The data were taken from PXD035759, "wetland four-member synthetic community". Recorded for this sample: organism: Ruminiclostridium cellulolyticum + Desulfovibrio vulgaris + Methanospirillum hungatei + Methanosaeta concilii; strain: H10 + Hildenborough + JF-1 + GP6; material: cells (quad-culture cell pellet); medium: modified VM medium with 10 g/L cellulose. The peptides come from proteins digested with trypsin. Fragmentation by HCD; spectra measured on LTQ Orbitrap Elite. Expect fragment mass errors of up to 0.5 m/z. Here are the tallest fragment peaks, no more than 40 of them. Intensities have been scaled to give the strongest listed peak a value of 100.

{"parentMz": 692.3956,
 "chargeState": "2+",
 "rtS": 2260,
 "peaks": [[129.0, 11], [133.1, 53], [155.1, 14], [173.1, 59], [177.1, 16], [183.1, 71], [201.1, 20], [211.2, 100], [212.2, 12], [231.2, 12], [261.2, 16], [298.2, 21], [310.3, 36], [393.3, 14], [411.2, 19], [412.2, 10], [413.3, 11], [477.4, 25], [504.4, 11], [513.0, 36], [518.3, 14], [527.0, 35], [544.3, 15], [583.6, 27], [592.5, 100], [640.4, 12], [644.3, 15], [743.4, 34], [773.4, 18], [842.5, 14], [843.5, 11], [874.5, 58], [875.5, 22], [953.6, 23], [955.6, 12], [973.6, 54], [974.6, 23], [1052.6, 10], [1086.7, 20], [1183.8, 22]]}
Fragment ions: 231.2 is y2, 544.3 is y5, 773.4 is y7, 874.5 is y8, 973.6 is y9, 1086.7 is y10, 1183.8 is y11, 592.5 is y11++, 201.1 is b2, 298.2 is b3, 411.2 is b4, 955.6 is y9-H2O, 183.1 is b2-H2O, 393.3 is b4-H2O, 173.1 is a2, 875.5 is y8 iso1, 974.6 is y9 iso1
Top hit: SLPLVTNDKGQVL (0.99)
Chemical formula: C61H106N16O20
Mass error: -0.2 ppm
Bonds covered: 7 of 12
Protein's organism: Ruminiclostridium cellulolyticum
Order taken from the database: S1-L2, N7-D8, K9-Q11, V12-L13